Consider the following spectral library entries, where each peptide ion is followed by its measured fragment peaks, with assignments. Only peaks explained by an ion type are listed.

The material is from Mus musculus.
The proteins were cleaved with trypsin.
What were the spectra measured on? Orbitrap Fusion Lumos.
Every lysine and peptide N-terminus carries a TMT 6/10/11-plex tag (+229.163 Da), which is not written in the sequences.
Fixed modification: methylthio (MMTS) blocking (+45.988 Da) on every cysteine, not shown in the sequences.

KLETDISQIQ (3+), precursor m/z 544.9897
101.0706[5] = immonium Q
102.0546[6] = immonium E
147.0759[3] = y1
216.0971[2] = SQ internal
230.1695[5] = whole tag
243.1332[4] = y2-NH3
260.1596[1] = y2
415.2799[5] = b3^2
465.8036[3] = b4^2
514.3112[1] = b5-H2O^2
523.3171[100] = b5^2
579.8592[33] = b6^2
587.4277[1] = b1
614.3698[44] = b7-H2O^2
623.3755[36] = b7^2
678.3990[39] = b8-H2O^2
687.4045[60] = b8^2
743.9468[2] = b9^2
1045.6274[4] = b5
1158.7102[2] = b6
1227.7317[4] = b7-H2O
1245.7422[6] = b7
1373.7999[2] = b8
ID confidence: 99%

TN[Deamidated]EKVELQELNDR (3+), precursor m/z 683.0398
112.0869[6] = immonium R-NH3
158.0923[7] = y1-NH3
175.1188[100] = y1
230.1700[54] = whole tag
273.1192[10] = y2-NH3
290.1457[6] = y2
303.2235[8] = a1
331.2182[10] = b1
371.1921[5] = ELQ internal
387.1621[18] = y3-NH3
446.2447[50] = b2
466.7760[27] = b4^2
516.3103[30] = b5^2
517.2725[29] = y4
575.2871[17] = b3
580.8315[89] = b6^2
637.3738[41] = b7^2
646.3147[13] = y5
677.0374[44] = p-H2O^3
701.4028[52] = b8^2
736.9171[30] = y10^2
757.4115[5] = b9-NH3^2
765.9244[88] = b9^2
774.3725[14] = y6
792.4319[8] = y11-H2O^2
801.4385[70] = y11^2
822.4665[27] = b10^2
858.9516[20] = y12^2
879.4863[17] = b11^2
887.4574[35] = y7
928.4879[8] = b12-NH3^2
936.9971[83] = b12^2
1016.5006[28] = y8
1115.5685[16] = y9
1160.6554[6] = b6
ID confidence: 99%

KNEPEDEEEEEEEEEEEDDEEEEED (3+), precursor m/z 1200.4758
102.0548[27] = immonium E
134.0445[24] = y1
230.1698[19] = whole tag
231.0971[23] = EE-CO internal
241.0815[100] = EE-H2O internal
245.0764[61] = y2-H2O
259.0920[72] = EE internal
263.0870[8] = y2
342.0930[12] = EDD-H2O internal
342.1294[9] = PED internal
360.1034[14] = EDD internal
370.1240[42] = EEE-H2O internal
374.1189[15] = y3-H2O
388.1346[33] = EEE internal
415.7599[22] = b3^2
489.1458[11] = EEDD internal
528.8075[17] = b5^2
586.3210[81] = b6^2
587.4274[20] = b1
650.8422[31] = b7^2
701.4703[14] = b2
715.3635[52] = b8^2
779.8847[52] = b9^2
802.5180[14] = a3
830.5121[44] = b3
844.4057[61] = b10^2
899.9212[9] = b11-H2O^2
908.9273[52] = b11^2
964.9434[8] = b12-NH3^2
973.4476[45] = b12^2
1029.4648[10] = b13-NH3^2
1037.9691[38] = b13^2
1056.6069[9] = b5
1093.4841[7] = b14-H2O^2
1102.4899[22] = b14^2
1102.9919[32] = b14^2 iso1
1167.0110[14] = b15^2
1171.6337[30] = b6
1300.6748[8] = b7
1429.7201[11] = b8
ID confidence: 99%

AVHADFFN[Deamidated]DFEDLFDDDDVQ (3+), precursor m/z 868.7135
120.0806[78] = immonium F
147.0761[88] = y1
203.0659[12] = N[Deamidated]D-CO internal
229.1179[10] = y2-NH3
230.1698[22] = whole tag
231.0608[29] = N[Deamidated]D internal
235.1073[16] = DF-CO internal
245.0765[12] = ED internal
246.1444[20] = y2
263.1023[22] = DF internal
269.1706[17] = b3^2
277.1180[10] = FE internal
301.2072[19] = b1
346.0878[26] = DDD internal
362.2027[88] = b5^2
378.1291[23] = FN[Deamidated]D internal
392.1449[25] = DFE internal
400.2753[41] = b2
435.7367[54] = b6^2
461.1145[20] = DDDD internal
493.1563[7] = FDDD internal
507.1719[10] = N[Deamidated]DFE internal
509.2706[22] = b7^2
509.3390[9] = a3
537.3340[46] = b3
566.7844[22] = b8^2
608.3712[28] = b4
615.2924[12] = b9-H2O^2
624.2979[79] = b9^2
697.8319[19] = b10^2
698.3333[21] = b10^2 iso1
723.3981[82] = b5
762.3533[15] = b11^2
762.8550[20] = b11^2 iso1
810.8614[19] = b12-H2O^2
811.3628[21] = b12-H2O^2 iso1
819.8666[90] = b12^2
820.3680[100] = b12^2 iso1
842.4711[14] = a6
870.4658[44] = b6
989.5390[13] = a7
1017.5338[45] = b7
1132.5604[16] = b8
1247.5870[24] = b9
ID confidence: 99%